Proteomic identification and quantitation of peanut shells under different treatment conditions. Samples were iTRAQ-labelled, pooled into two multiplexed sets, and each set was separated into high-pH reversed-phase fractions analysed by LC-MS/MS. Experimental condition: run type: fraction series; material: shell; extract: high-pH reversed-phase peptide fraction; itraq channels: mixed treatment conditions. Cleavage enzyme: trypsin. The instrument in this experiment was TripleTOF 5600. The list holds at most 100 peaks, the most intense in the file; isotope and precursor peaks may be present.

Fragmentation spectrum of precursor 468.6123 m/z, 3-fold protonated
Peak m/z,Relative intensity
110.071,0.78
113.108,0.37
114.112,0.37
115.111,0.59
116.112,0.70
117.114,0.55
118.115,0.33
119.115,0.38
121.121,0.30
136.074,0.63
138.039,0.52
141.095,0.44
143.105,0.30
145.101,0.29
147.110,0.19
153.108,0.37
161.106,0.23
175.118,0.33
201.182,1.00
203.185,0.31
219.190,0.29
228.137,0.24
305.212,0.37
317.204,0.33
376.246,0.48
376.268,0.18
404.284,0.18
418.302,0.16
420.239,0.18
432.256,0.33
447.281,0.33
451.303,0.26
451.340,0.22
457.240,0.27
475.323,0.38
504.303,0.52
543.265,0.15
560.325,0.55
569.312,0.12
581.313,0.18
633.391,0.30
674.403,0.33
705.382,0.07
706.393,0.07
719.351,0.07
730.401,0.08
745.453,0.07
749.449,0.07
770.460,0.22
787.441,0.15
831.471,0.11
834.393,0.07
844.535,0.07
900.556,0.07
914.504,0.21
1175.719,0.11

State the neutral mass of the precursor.
It is 1402.815 Da, since (m/z − 1.00728) × 3 gives that value.

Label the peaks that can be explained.
175.118 -> y1 +R, 432.256 -> y4 +AVS, 560.325 -> y5 +Q, 787.441 -> y8 +GAV, 376.246 -> b1 +[iTRAQ8plex]-A, 447.281 -> b2 +A, 504.303 -> b3 +G, 674.403 -> b5 +IG, 745.453 -> b6 +A, 844.535 -> b7 +V, 305.212 -> intact tag, 113.108 -> reporter ion, 114.112 -> reporter ion, 115.111 -> reporter ion, 116.112 -> reporter ion, 117.114 -> reporter ion, 118.115 -> reporter ion, 119.115 -> reporter ion, 121.121 -> reporter ion

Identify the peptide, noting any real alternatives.
1. [iTRAQ8plex]-AAGIGAVQAVSR (0.99)

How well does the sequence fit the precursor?
Compared with the calculated m/z (468.6139), the error amounts to -3.4 ppm.

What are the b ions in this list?
b1, b2, b3, b5, b6 and b7.

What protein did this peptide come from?
Uncharacterized protein (Ahy_B01g055541, A0A445AWF6), residues 43 to 54 (not unique: other genes encoding it, 1).

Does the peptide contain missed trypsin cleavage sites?
Count: 0.